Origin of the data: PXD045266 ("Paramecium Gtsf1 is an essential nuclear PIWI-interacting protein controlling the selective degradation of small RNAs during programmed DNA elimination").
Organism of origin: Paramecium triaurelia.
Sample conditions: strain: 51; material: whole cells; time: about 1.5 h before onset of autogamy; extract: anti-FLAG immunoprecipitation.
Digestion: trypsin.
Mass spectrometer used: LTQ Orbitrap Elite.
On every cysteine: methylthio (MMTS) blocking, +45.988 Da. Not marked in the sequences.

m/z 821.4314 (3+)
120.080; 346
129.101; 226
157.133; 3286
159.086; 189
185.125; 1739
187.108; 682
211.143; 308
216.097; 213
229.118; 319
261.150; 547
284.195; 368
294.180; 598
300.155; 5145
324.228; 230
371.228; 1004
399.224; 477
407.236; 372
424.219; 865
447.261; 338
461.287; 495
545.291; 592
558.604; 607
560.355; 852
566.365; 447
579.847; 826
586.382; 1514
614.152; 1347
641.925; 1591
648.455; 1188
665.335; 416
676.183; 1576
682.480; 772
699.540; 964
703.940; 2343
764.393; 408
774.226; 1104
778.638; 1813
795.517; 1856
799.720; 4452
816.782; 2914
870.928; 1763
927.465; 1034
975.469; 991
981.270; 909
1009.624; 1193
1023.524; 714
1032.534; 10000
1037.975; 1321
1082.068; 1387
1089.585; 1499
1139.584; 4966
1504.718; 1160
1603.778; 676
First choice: AIDVPIIHVNADDPDLVEEIFK - probable, 90%
Modifications: none; Formula: C112H176N26O36; Matched intensity: 53%; Cleavages seen: 9 of 21; Order not shown by the fragments: A1-I2, P5-I6, N10-D13, P14-I20, F21-K22
Peak identities: 120.080: immonium F, 129.101: y1-H2O, 157.133: a2, 185.125: b2, 211.143: PI internal, 229.118: ID internal, 294.180: y2, 300.155: b3, 324.228: PII internal, 371.228: a4, 399.224: b4, 461.287: PIIH internal, 545.291: y9^2, 560.355: PIIHV internal, 870.928: y15^2, 927.465: y16^2, 1023.524: y18-H2O^2, 1032.534: y18^2, 1082.068: y19^2, 1089.585: y9, 1139.584: y20^2, 1504.718: y13, 1603.778: y14